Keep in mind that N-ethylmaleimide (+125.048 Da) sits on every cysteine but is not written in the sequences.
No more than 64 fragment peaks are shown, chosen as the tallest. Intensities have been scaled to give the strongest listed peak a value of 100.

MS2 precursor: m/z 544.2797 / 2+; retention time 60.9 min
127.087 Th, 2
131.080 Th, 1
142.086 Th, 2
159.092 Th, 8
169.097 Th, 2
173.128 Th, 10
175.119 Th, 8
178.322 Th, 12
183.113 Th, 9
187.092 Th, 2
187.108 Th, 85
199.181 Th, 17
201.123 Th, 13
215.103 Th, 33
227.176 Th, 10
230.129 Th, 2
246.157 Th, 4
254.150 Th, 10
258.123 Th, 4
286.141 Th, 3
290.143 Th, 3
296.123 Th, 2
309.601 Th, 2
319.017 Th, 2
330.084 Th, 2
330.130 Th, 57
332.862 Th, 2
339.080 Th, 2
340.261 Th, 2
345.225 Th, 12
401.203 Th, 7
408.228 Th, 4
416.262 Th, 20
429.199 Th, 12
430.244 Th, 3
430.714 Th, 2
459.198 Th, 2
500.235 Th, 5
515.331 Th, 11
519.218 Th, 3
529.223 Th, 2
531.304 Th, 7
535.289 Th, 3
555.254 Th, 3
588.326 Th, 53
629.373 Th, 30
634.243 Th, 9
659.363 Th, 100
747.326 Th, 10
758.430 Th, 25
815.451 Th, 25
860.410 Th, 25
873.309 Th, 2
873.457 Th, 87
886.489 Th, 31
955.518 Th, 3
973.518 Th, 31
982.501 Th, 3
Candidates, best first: {"DVDVAGWVAR": "99%"}
Chemical formula: C48H74N14O15 | Backbone bonds with an ion: 8 of 9 | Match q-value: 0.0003 | Measured neutral mass: 1086.545 Da | Order not fixed by the main ion series: D1-V2
Peak labels: 159.09 is imm(W) | 175.12 is y1 | 187.11 is a2 | 215.10 is b2 | 246.16 is y2 | 286.14 is internal DVA | 330.13 is b3 | 345.23 is y3 | 401.20 is a4 | 429.20 is b4 | 500.24 is b5 | 531.30 is y4 | 588.33 is y5 | 659.36 is y6 | 758.43 is y7 | 873.46 is y8
Probably mixed in: ISAWNVAGLR (2+), giving 201.12 is b2 | 416.26 is y4 | 515.33 is y5 | 629.37 is y6 | 815.45 is y7 | 886.49 is y8 | 973.52 is y9

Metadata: The study covers Yarrowia lipolytica and Rhodotorula toruloides. Recorded for this sample: strain: IFO0880; material: cells; method: label-free data-dependent acquisition, Orbitrap Fusion Lumos. The proteins were cleaved with trypsin. Peptide fragmentation: HCD.